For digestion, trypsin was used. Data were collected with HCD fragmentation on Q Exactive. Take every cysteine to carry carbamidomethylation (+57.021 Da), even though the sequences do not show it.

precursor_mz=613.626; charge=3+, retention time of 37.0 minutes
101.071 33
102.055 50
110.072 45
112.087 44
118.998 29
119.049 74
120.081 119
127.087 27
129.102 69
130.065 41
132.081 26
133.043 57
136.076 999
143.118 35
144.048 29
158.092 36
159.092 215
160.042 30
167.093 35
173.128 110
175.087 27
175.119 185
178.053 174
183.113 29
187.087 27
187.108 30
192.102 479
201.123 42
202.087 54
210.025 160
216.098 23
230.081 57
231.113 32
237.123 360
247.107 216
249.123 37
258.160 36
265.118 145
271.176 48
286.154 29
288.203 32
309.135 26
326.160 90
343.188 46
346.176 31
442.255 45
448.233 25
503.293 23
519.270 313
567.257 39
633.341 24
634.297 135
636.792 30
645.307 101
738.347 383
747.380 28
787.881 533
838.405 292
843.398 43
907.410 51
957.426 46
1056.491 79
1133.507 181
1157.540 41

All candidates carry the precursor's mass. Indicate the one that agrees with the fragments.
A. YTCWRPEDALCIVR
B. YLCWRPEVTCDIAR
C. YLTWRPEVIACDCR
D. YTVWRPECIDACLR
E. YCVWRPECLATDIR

Answer: D

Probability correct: 0.99
Explained peaks: 102.055 Imm-E, 112.087 Imm-R-NH3, 133.043 Imm-C(cam), 136.076 Imm-Y, 158.092 y1-NH3, 159.092 Imm-W, 173.128 int. TV-CO, 175.119 y1, 183.113 int. TV-H2O, 201.123 int. TV, 237.123 a2, 247.107 b2-H2O, 258.160 int. VW-CO, 265.118 b2, 271.176 y2-NH3, 286.154 int. VW, 288.203 y2, 343.188 int. WR, 346.176 b3-H2O, 442.255 int. VWR, 448.233 y3, 519.270 y4, 567.257 y9^2, 634.297 y5, 636.792 y10-NH3^2, 645.307 y10^2, 738.347 y11^2, 747.380 y6, 787.881 y12^2, 838.405 y13^2, 907.410 y7, 1133.507 y9